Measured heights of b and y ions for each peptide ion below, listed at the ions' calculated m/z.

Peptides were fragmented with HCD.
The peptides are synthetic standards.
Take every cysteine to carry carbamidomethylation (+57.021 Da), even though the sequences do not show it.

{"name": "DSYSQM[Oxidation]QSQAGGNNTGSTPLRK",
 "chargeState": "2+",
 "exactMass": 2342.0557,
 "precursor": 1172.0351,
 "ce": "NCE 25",
 "peakList": [[1114.522, 100, "y21++"], [1201.628, 56, "y12"], [513.351, 50, "y4"], [1272.666, 38, "y13"], [989.474, 31, "y19++"], [1142.442, 25, "b10"], [1487.756, 25, "y15"], [1071.006, 19, "y20++"], [614.398, 12, "y5"], [701.430, 12, "y6"], [758.452, 12, "y7"], [881.929, 12, "y17++"], [943.346, 12, "b8"], [973.543, 12, "y9"], [1071.405, 12, "b9"], [1087.585, 12, "y10"], [1098.982, 12, "b21++"], [1144.607, 12, "y11"], [303.214, 6, "y2"], [728.256, 6, "b6"], [856.314, 6, "b7"], [859.500, 6, "y8"], [1370.528, 6, "b13"], [1400.724, 6, "y14"], [1615.815, 6, "y16"]]}

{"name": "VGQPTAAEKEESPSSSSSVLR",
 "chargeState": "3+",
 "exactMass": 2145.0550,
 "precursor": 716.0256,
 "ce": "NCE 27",
 "peakList": [[931.461, 100, "y18++"], [285.156, 22, "b3"], [460.246, 19, "y9++"], [919.484, 12, "y9"], [832.410, 7, "y16++"], [1024.000, 7, "y20++"], [157.097, 6, "b2"], [796.892, 6, "y15++"], [882.934, 6, "y17++"], [735.400, 5, "y7"], [648.367, 4, "y6"], [822.432, 4, "y8"], [1006.516, 4, "y10"], [1227.585, 4, "b12"], [503.762, 3, "y10++"], [561.336, 3, "y5"], [761.373, 3, "y14++"], [614.296, 2, "b12++"], [696.852, 2, "y13++"], [1135.559, 2, "y11"], [1140.553, 2, "b11"], [1264.602, 2, "y12"], [474.303, 1, "y4"]]}

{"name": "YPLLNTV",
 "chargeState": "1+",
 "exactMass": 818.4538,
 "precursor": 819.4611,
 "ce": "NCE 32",
 "peakList": [[374.207, 100, "b3"], [261.123, 92, "b2"], [487.292, 54, "b4"], [601.334, 31, "b5"], [656.398, 27, "y6"], [219.134, 14, "y2"], [702.382, 13, "b6"], [333.177, 6, "y3"], [446.261, 4, "y4"]]}